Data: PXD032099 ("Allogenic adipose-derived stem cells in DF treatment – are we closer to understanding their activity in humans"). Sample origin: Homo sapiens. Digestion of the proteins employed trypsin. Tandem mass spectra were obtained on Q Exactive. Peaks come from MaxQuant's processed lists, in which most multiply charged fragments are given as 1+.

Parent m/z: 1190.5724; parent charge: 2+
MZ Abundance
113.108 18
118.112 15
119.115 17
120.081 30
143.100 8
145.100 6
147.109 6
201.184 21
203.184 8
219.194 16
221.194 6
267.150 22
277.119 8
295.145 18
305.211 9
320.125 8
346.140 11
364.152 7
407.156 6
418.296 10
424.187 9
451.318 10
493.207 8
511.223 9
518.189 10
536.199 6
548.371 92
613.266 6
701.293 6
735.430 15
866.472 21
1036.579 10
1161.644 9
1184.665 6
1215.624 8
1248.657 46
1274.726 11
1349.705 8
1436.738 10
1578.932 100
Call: [iTRAQ4plex]-YMEFDLNGNGDIDIM[Oxidation]SLK[iTRAQ4plex] via the M+1 peak
P(correct): 40%
Close rivals: [iTRAQ4plex]-YMEFDLN[Deamidated]GNGDIDIM[Oxidation]SLK[iTRAQ4plex] (10%); [iTRAQ4plex]-YMEFDLNGN[Deamidated]GDIDIM[Oxidation]SLK[iTRAQ4plex] (5%); other (45%)
The extra dalton could be deamidation or an isotope peak.
Peak labels for the first candidate:
* 120.081 = Imm-F
* 866.472 = y6
* 1436.738 = y12